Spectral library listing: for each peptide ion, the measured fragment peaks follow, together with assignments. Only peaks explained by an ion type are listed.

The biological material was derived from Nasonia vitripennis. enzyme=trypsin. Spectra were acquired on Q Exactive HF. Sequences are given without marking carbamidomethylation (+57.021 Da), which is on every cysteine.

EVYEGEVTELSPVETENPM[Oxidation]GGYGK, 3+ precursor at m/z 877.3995
{197.128, 34} "int(PV)"
{201.123, 54} "a2"
{204.134, 27} "y2"
{229.117, 29} "b2"
{231.096, 10} "int(TE)"
{293.113, 37} "int(YE)"
{326.169, 37} "int(PVE)"
{363.166, 12} "y7 2+"
{413.202, 12} "int(SPVE)"
{427.218, 10} "int(ELSP)"
{481.240, 23} "y5"
{670.297, 10} "int(PVETEN)"
{689.289, 26} "b6-H2O"
{697.806, 44} "y13 2+"
{707.289, 28} "b6"
{725.326, 100} "y7"
{788.341, 10} "b7-H2O"
{806.352, 29} "b7"
{839.366, 52} "y8"
{904.423, 9} "y17-NH3 2+"
{968.405, 39} "y9"
{1018.437, 26} "b9-H2O"
{1036.448, 25} "b9"
{1069.451, 58} "y10"
{1181.489, 10} "y11-NH3"
{1198.506, 57} "y11"
{1218.539, 11} "b11-H2O"
{1236.547, 12} "b11"
{1297.556, 12} "y12"
{1376.616, 13} "y13-H2O"
{1377.585, 10} "y13-NH3"
{1394.620, 64} "y13"
{1481.654, 9} "y14"
Reliability: confident, 99%

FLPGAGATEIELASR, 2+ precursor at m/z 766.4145
{120.081, 20} "immonium F"
{127.087, 3} "int(PG-CO)"
{155.081, 13} "int(PG)"
{175.119, 10} "y1"
{226.118, 17} "int(PGA)"
{233.165, 18} "a2"
{261.159, 5} "b2"
{283.140, 6} "int(PGAG)"
{333.187, 3} "y3"
{354.177, 9} "int(PGAGA)"
{446.272, 5} "y4"
{468.257, 4} "b5-H2O"
{575.317, 7} "y5"
{627.328, 13} "y13-H2O 2+"
{636.332, 100} "y13 2+"
{817.443, 10} "y7"
{918.488, 20} "y8"
{989.528, 7} "y9"
{1046.547, 18} "y10"
{1117.583, 9} "y11"
{1174.606, 15} "y12"
{1271.659, 18} "y13"
Reliability: fairly confident, 90%

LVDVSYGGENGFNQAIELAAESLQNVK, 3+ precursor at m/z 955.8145
{213.159, 14} "b2"
{215.139, 8} "int(IE-CO)"
{243.107, 12} "int(NQ)"
{243.134, 20} "int(IE)"
{246.181, 11} "y2"
{328.186, 44} "b3"
{360.224, 35} "y3"
{399.259, 18} "a4"
{427.257, 21} "b4"
{470.269, 7} "y4-H2O"
{471.255, 14} "y4-NH3"
{488.281, 28} "y4"
{514.291, 17} "b5"
{601.368, 26} "y5"
{659.343, 11} "b6-H2O"
{677.349, 14} "b6"
{688.398, 51} "y6"
{734.363, 7} "b7"
{799.428, 7} "y7-H2O"
{817.439, 59} "y7"
{888.477, 100} "y8"
{920.442, 9} "b9"
{942.480, 7} "y9-NH3"
{959.513, 96} "y9"
{1034.475, 7} "b10"
{1072.600, 38} "y10"
{1183.636, 9} "y11-H2O"
{1184.610, 6} "y11-NH3"
{1201.639, 62} "y11"
{1221.548, 9} "b12-NH3"
{1238.564, 14} "b12"
{1314.727, 29} "y12"
{1352.602, 8} "b13"
{1385.761, 13} "y13"
{1463.634, 6} "b14-NH3"
{1480.659, 11} "b14"
{1534.677, 13} "b15-NH3"
{1551.699, 18} "b15"
Reliability: confident, 99%